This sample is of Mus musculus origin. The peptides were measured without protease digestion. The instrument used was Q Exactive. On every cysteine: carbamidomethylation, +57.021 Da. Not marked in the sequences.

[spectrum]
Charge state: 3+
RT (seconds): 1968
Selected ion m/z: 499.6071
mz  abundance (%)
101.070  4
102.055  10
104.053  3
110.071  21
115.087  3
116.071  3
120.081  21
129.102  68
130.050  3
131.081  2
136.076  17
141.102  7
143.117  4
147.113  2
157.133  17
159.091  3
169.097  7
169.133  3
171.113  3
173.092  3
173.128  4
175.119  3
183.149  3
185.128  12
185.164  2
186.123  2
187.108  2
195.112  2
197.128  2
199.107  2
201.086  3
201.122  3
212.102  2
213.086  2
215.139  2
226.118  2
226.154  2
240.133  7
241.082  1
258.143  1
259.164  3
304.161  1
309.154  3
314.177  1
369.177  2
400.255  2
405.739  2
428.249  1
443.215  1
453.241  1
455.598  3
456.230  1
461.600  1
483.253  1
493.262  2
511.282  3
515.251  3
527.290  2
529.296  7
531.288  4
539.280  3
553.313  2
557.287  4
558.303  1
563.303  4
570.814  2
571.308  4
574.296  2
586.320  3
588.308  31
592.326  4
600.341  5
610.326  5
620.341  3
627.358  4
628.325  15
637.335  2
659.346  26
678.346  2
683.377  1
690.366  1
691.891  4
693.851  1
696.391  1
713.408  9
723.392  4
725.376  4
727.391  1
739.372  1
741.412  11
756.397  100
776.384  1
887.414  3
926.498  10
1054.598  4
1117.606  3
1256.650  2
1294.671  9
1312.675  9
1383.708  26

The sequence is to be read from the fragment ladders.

For precursor m/z 499.6071 and charge 3+: neutral mass 1495.799 Da.

y series, read from the C-terminus, beginning at water plus a proton (19.018):
y2 304.161: +285.143 = a gap, perhaps E + R, or V + W
y4 531.288: +227.127 = a gap, perhaps A + R, or L/I + N, or Q + V
y5 588.308: +57.020 = G
y6 659.346: +71.038 = A
y7 756.397: +97.051 = P
y9 926.498: +170.101 = a gap, perhaps A + V, or G + L/I
y10 1054.598: +128.100 = K
y12 1312.675: +258.077 = a gap consistent with E + E
y13 1383.708: +71.033 = A
How far from the last y ion to MH+? 113.10 = L/I

Start at 1.007 (a proton) and follow the b series from the N-terminus:
b2 185.128: +184.121 = a gap, perhaps A + L/I
b4 443.215: +258.087 = a gap consistent with E + E
b5 571.308: +128.093 = K
b6 628.325: +57.017 = G
b7 741.412: +113.087 = L/I

Combined: LA<258.087>KGLPAG<227.127><285.143>. These steps give only the mass of each gap. L stands for leucine or isoleucine, which have the same mass.

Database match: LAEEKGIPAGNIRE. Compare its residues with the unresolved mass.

258.087 Da is EE, whose residues add up to 258.085.
227.127 Da is NI, whose residues add up to 227.127.
285.143 Da is RE, whose residues add up to 285.144.
The whole peptide comes to 1495.799 Da, against 1495.799 measured.

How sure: 0.99
Assignments: immonium E at 102.055; y(1)-H2O at 130.050; internal PA-CO at 141.102; internal GI-CO at 143.117; a(2) at 157.133; internal PA at 169.097; internal GI at 171.113; internal AE-CO at 173.092; b(2) at 185.128; internal KG at 186.123; internal AE at 201.086; internal PAG at 226.118; internal EK-H2O at 240.133; internal EK at 258.143; y(2) at 304.161; internal EKGI at 428.249; b(4) at 443.215; internal PAGNI at 453.241; y(4) at 531.288; b(5) at 571.308; y(5) at 588.308; y(11)++ at 592.326; b(6) at 628.325; y(6) at 659.346; y(7)-NH3 at 739.372; b(7) at 741.412; y(7) at 756.397; y(9) at 926.498; y(10) at 1054.598; y(12)-H2O at 1294.671; y(12) at 1312.675; y(13) at 1383.708